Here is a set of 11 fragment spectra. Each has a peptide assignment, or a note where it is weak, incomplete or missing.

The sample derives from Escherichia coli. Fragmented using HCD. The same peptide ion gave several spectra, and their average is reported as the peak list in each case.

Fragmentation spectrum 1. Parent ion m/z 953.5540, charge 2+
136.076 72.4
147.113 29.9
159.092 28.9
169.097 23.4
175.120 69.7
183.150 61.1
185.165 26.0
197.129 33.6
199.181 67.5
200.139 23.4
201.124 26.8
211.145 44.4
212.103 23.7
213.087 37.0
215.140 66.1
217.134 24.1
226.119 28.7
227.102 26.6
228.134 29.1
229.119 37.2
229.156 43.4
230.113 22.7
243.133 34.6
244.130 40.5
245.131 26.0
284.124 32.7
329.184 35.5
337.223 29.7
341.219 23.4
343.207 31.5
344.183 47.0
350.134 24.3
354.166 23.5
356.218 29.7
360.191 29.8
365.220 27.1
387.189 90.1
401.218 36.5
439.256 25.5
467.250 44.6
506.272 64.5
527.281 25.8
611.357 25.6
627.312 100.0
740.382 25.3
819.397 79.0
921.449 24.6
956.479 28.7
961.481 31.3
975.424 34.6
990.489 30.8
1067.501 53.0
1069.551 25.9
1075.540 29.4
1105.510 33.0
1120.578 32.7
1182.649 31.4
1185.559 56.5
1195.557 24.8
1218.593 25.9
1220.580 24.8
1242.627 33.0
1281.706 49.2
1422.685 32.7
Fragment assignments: 175.120 is y(1), 343.207 is y(3), 439.256 is y(4)-NH3, 956.479 is y(8), 1069.551 is y(9), 1182.649 is y(10), 1281.706 is y(11)
Candidates, best first:
  LAVDLIVLLEENQIPAR - very likely
Formula: C86H148N22O26
Calculated mass: 1905.0935 Da

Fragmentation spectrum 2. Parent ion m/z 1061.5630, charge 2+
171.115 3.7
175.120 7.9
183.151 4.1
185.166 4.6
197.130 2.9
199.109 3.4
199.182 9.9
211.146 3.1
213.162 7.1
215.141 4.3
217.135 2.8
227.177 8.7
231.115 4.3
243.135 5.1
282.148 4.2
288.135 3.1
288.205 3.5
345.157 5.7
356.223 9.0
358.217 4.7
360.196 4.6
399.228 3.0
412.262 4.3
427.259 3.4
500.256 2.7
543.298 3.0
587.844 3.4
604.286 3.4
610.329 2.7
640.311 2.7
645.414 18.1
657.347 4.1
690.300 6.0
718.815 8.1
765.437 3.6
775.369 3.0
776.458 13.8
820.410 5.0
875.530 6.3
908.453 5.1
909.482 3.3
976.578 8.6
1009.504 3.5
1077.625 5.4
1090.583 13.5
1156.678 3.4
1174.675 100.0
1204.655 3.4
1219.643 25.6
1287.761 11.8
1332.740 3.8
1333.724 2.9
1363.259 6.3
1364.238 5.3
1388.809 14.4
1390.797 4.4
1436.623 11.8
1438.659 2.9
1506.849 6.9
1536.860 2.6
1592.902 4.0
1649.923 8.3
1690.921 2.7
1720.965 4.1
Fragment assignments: 171.115 is internal GL, 175.120 is y(1), 183.151 is internal LP-CO, 197.130 is internal TL-H2O, 199.109 is internal PT, 199.182 is internal IL-CO, 211.146 is internal LP, 215.141 is internal TL, 227.177 is internal IL, 231.115 is internal VM, 288.205 is y(2), 358.217 is internal PFI, 399.228 is internal PTTV, 587.844 is y(10)++, 645.414 is y(5), 776.458 is y(6), 875.530 is y(7), 976.578 is y(8), 1077.625 is y(9), 1174.675 is y(10), 1287.761 is y(11), 1388.809 is y(12), 1592.902 is y(14), 1649.923 is y(15), 1720.965 is y(16)
Candidates, best first:
  AC(cam)GLAGGFTLPTTVMPFILR - near certain
Formula: C97H156N24O25S2
Calculated mass: 2121.1115 Da
Protein: Probable acrylyl-CoA reductase AcuI (acuI, P26646)

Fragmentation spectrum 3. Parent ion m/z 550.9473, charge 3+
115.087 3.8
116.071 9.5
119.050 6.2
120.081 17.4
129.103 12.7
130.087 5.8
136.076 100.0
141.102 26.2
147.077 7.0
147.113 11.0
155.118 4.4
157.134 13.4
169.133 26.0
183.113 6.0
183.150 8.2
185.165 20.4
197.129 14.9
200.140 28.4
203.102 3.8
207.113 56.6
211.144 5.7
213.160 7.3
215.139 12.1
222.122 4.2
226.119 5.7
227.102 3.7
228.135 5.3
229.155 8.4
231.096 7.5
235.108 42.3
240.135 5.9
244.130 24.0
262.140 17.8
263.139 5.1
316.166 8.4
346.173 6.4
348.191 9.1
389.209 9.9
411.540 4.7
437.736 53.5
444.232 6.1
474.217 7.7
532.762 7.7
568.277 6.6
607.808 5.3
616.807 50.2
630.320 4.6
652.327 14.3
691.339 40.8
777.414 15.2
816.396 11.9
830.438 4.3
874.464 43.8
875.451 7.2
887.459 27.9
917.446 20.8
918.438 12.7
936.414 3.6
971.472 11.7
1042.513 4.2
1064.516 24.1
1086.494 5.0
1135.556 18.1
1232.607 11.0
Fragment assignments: 120.081 is immonium F, 129.103 is y(1)-H2O, 130.087 is y(1)-NH3, 136.076 is immonium Y, 147.113 is y(1), 207.113 is a(2), 235.108 is b(2), 240.135 is internal APA, 244.130 is y(2)-H2O, 262.140 is y(2), 263.139 is y(2) 13C, 316.166 is internal PAF, 348.191 is b(3), 444.232 is internal TWR, 474.217 is y(4), 532.762 is y(8)++, 568.277 is y(9)++, 607.808 is y(10)-H2O++, 616.807 is y(10)++, 630.320 is y(5), 652.327 is y(11)++, 816.396 is y(6), 917.446 is y(7), 918.438 is y(7) 13C, 1064.516 is y(8), 1135.556 is y(9), 1232.607 is y(10)
Candidates, best first:
  YAIAPAFTWRPDDK - likely
  YAIAPAFTWRPN(deam)DK - long shot

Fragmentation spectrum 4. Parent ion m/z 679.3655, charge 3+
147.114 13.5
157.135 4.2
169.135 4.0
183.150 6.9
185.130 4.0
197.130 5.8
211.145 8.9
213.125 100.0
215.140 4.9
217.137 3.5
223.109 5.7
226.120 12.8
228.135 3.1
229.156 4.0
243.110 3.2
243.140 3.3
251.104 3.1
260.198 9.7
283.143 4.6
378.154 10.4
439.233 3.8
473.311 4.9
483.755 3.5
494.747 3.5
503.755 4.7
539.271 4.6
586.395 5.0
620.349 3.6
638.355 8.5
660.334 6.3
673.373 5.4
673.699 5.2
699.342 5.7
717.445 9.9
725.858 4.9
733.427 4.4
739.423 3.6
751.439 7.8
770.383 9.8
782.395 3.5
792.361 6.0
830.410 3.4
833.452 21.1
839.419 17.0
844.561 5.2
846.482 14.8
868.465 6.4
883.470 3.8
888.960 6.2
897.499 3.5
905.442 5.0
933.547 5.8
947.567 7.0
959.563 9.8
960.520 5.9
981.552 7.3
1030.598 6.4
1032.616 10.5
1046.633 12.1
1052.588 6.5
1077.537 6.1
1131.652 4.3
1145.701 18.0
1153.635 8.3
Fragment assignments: 147.114 is y(1), 243.110 is b(3), 260.198 is y(2), 473.311 is y(4), 483.755 is b(11)-H2O++, 586.395 is y(5), 660.334 is b(14)++, 673.373 is prec-H2O+++, 673.699 is prec-NH3+++, 699.342 is b(8), 717.445 is y(6), 725.858 is b(15)++, 770.383 is b(9), 782.395 is b(16)++, 830.410 is b(17)-H2O++, 833.452 is y(16)++, 839.419 is b(17)++, 868.465 is y(7), 883.470 is b(10), 888.960 is b(18)++, 897.499 is y(17)++, 981.552 is y(8), 1052.588 is y(9), 1153.635 is y(10)
Candidates, best first:
  AGNKGAEAALTALEMINVLK plus a sodium ion in place of a proton (+21.982 Da), site not determined - near certain
Protein: 6,7-dimethyl-8-ribityllumazine synthase (ribE, P61714)

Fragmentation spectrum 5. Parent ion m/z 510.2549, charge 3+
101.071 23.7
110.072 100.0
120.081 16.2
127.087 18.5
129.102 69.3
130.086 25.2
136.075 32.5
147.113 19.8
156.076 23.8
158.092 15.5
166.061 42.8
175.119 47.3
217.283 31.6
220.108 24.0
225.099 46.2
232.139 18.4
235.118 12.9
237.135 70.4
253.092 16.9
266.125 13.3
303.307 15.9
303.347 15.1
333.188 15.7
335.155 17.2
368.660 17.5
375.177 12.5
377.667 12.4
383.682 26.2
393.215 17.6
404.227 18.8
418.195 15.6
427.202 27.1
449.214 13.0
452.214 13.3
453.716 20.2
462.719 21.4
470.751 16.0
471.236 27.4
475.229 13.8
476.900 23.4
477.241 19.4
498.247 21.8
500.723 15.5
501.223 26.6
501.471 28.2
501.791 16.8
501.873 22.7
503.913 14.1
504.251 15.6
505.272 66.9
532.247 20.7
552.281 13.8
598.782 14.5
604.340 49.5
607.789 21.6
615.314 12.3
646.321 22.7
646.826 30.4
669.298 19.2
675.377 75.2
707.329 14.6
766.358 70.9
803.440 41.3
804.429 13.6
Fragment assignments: 110.072 is immonium H, 136.075 is immonium Y, 158.092 is y(1)-NH3, 175.119 is y(1), 232.139 is y(2), 237.135 is b(2), 333.188 is y(3), 404.227 is y(4), 462.719 is y(9)-NH3++, 471.236 is y(9)++, 504.251 is prec-H2O+++, 505.272 is y(5), 598.782 is b(11)++, 604.340 is y(6), 646.826 is y(12)++, 669.298 is b(13)-NH3++, 675.377 is y(7), 707.329 is b(6)-H2O, 804.429 is y(8)
Candidates, best first:
  VHTSYHQ(deam)AVTATGR - near certain
Formula: C65H101N21O22
Calculated mass: 1527.7430 Da
Protein: DNA polymerase I (polA, P00582)

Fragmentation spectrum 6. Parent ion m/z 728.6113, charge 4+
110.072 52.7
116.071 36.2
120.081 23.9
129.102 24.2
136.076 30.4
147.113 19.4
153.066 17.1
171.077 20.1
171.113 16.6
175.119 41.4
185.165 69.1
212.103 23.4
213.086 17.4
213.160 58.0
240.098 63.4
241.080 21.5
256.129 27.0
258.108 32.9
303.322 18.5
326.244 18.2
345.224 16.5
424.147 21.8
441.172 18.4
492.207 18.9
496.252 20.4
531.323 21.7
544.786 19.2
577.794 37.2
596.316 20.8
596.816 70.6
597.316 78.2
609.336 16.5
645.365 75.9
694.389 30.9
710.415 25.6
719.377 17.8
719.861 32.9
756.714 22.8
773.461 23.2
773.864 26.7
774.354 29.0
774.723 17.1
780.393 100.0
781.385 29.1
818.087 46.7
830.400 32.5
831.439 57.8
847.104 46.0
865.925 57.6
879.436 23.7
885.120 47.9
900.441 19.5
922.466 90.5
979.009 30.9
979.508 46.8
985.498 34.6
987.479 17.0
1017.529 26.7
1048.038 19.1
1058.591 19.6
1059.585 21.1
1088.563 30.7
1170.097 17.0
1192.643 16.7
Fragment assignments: 110.072 is immonium H, 136.076 is immonium Y, 171.113 is internal VA, 175.119 is y(1), 345.224 is y(3), 531.323 is y(5), 577.794 is y(9)++, 694.389 is y(6), 756.714 is y(19)+++, 773.864 is y(12)++, 774.354 is y(12)++ 13C, 780.393 is y(20)+++, 818.087 is y(21)+++, 830.400 is y(13)++, 831.439 is y(7), 847.104 is y(22)+++, 865.925 is y(14)++, 879.436 is b(16)++, 885.120 is y(23)+++, 922.466 is y(15)++, 979.009 is y(16)++, 979.508 is y(16)++ 13C, 1017.529 is y(8), 1170.097 is y(20)++
Candidates, best first:
  (carb)-TNNSIASSHILALNYDHWHYSVVAR - near certain
Formula: C129H191N39O39
Calculated mass: 2910.4161 Da
Protein: Nucleoside-specific channel-forming protein Tsx (tsx, P0A927)

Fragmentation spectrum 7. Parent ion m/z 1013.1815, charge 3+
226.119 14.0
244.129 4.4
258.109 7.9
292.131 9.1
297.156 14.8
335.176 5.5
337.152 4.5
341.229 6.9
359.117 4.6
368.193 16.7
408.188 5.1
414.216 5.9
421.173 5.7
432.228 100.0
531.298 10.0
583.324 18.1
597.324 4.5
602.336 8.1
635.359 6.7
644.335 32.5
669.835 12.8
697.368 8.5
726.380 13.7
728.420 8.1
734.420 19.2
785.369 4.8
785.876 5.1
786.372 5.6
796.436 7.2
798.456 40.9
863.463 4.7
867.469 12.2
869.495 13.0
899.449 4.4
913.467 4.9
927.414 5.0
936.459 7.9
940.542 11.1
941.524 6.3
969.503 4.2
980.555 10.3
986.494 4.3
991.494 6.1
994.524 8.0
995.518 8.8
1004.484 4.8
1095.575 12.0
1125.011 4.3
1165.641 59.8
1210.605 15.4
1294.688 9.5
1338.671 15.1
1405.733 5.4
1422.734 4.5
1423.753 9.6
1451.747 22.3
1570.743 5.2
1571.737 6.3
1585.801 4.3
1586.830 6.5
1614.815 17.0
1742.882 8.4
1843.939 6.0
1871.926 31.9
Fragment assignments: 226.119 is internal PQ, 297.156 is internal PQA, 335.176 is y(3), 341.229 is b(3), 359.117 is internal DDQ, 368.193 is internal PQAA, 414.216 is y(4)-H2O, 432.228 is y(4), 531.298 is y(5), 583.324 is y(12)++, 602.336 is y(6), 669.835 is b(13)++, 697.368 is b(7), 726.380 is b(14)++, 796.436 is b(8), 798.456 is y(8), 867.469 is b(9), 869.495 is y(9), 940.542 is y(10), 980.555 is b(10), 1095.575 is b(11), 1165.641 is y(12), 1210.605 is b(12), 1294.688 is y(13), 1338.671 is b(13), 1405.733 is y(14)-H2O, 1423.753 is a(14), 1451.747 is b(14), 1586.830 is a(15), 1614.815 is b(15)
Candidates, best first:
  LARPGSDVALDDQLYQ(deam)EPQAAPVAVPMGK - near certain
Formula: C133H213N35O44S
Calculated mass: 3036.5226 Da
Protein: Replication restart protein DnaT (dnaT, P0A8J2)

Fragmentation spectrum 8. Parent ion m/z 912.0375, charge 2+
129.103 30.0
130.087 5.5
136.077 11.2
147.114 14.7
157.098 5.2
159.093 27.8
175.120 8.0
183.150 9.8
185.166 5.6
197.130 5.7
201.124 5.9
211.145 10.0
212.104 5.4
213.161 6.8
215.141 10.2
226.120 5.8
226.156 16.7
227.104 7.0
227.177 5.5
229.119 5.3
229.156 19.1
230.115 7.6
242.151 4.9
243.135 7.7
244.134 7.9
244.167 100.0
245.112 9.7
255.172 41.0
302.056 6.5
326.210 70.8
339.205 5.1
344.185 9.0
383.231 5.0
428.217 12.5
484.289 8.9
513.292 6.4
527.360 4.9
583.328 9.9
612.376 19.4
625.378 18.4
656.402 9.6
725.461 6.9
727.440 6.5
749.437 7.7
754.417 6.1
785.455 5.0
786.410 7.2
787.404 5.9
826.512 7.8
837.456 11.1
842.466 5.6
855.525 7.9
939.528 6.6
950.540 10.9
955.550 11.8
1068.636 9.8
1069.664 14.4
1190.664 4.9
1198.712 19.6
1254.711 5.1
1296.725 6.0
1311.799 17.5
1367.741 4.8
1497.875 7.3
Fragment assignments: 129.103 is y(1)-H2O, 130.087 is y(1)-NH3, 147.114 is y(1), 159.093 is immonium W, 183.150 is internal IP-CO, 197.130 is internal TL-H2O, 211.145 is internal IP, 215.141 is internal TL, 226.156 is y(2)-H2O, 227.177 is a(2), 243.135 is internal LE, 244.167 is y(2), 255.172 is b(2), 326.210 is b(3), 344.185 is internal LET, 484.289 is internal LAWL, 527.360 is y(5), 625.378 is b(5), 656.402 is y(6), 727.440 is y(7), 749.437 is y(13)++, 754.417 is b(6), 837.456 is b(7)-H2O, 950.540 is b(8)-H2O, 1069.664 is y(10), 1198.712 is y(11), 1296.725 is b(11), 1311.799 is y(12), 1497.875 is y(13)
Candidates, best first:
  (fo)-LLAWLETLKAELGIPK - near certain
Formula: C87H143N19O23
Calculated mass: 1822.0604 Da
Protein: Bifunctional aldehyde-alcohol dehydrogenase AdhE (adhE, P0A9Q7)

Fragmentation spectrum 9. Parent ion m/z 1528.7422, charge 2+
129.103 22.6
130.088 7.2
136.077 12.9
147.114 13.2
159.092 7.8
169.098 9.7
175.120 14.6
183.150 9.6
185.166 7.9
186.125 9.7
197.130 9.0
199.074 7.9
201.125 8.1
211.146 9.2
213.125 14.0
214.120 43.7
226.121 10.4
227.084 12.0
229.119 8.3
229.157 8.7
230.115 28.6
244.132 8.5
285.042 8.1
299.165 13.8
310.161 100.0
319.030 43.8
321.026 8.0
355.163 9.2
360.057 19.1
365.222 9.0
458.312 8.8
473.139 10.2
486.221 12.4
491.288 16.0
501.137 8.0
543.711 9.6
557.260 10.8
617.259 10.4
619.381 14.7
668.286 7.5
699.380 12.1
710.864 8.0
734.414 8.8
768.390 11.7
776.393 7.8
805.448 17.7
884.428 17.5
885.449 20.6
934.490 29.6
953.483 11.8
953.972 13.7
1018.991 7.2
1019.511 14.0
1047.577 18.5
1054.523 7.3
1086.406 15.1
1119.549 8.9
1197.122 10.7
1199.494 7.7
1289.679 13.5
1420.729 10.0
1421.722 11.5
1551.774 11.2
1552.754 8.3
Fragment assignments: 129.103 is y(1)-H2O, 130.088 is y(1)-NH3, 147.114 is y(1), 186.125 is a(2), 214.120 is b(2), 229.157 is y(2)-NH3, 491.288 is y(5), 619.381 is y(6), 699.380 is b(7), 734.414 is y(7), 805.448 is y(8), 884.428 is b(16)++, 934.490 is y(9), 1047.577 is y(10), 1119.549 is y(20)-NH3++, 1289.679 is y(12), 1420.729 is y(13), 1421.722 is y(13) 13C
Candidates, best first:
  VNVGDTLCIVEAM(ox)KM(ox)MNQIEADKSGTVK - likely
  VNVGDTLCIVEAM(ox)KMM(ox)NQIEADKSGTVK - long shot
  VNVGDTLCIVEAMKM(ox)M(ox)NQIEADKSGTVK - long shot
Same sequence; the site is what is uncertain.
Protein: Biotin carboxyl carrier protein of acetyl-CoA carboxylase (accB, P0ABD8)

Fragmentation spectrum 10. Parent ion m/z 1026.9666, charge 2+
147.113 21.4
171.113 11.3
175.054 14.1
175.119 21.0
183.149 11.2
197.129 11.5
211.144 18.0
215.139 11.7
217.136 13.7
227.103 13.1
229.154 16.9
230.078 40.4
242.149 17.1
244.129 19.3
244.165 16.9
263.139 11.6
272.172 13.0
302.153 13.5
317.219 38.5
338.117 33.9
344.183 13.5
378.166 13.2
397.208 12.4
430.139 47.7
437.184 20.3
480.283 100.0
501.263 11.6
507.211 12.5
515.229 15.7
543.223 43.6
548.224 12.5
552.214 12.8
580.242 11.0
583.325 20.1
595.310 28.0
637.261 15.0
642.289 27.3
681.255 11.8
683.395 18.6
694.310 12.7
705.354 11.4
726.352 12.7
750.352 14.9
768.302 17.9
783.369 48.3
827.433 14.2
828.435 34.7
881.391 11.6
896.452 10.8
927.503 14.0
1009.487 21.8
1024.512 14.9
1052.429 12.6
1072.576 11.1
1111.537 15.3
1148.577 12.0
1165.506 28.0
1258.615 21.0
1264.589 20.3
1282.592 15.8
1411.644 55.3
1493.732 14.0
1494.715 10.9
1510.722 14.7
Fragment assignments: 147.113 is y(1), 244.165 is y(2), 1024.512 is y(9), 1111.537 is y(10), 1258.615 is y(11)
Candidates, best first:
  MYVD(co2)EIFSGLDYANFPK - very likely
Formula: C95H133N19O30S
Calculated mass: 2051.9186 Da
Protein: GTP cyclohydrolase 1 (folE, P0A6T5)

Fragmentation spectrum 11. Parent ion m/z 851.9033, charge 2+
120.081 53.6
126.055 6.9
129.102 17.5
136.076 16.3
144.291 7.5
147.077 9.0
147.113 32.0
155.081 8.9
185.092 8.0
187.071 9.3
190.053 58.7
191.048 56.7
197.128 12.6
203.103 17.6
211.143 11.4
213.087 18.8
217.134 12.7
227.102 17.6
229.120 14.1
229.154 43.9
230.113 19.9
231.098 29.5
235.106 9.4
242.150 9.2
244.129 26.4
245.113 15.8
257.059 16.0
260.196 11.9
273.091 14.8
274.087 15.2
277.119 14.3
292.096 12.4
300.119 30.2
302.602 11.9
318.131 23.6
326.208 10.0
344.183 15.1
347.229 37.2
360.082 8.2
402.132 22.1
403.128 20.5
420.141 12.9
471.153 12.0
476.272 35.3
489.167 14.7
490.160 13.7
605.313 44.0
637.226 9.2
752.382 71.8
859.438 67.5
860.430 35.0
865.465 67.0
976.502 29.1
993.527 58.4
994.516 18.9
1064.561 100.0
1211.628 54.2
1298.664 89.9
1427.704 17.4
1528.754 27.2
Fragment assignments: 120.081 is immonium F, 129.102 is y(1)-H2O, 147.113 is y(1), 203.103 is internal TE-CO, 213.087 is internal TE-H2O, 231.098 is internal TE, 235.106 is internal SF, 242.150 is internal QL, 260.196 is y(2), 277.119 is internal FE, 300.119 is internal TES-H2O, 318.131 is internal TES, 347.229 is y(3), 476.272 is y(4), 605.313 is y(5), 752.382 is y(6), 865.465 is y(7), 976.502 is y(8)-NH3, 993.527 is y(8), 994.516 is y(8) 13C, 1064.561 is y(9), 1211.628 is y(10), 1298.664 is y(11), 1427.704 is y(12), 1528.754 is y(13)
Candidates, best first:
  (carb)-MTESFAQLFEESLK - near certain
Formula: C75H115N17O26S
Calculated mass: 1701.7920 Da
Protein: Small ribosomal subunit protein bS1 (rpsA, P0AG67)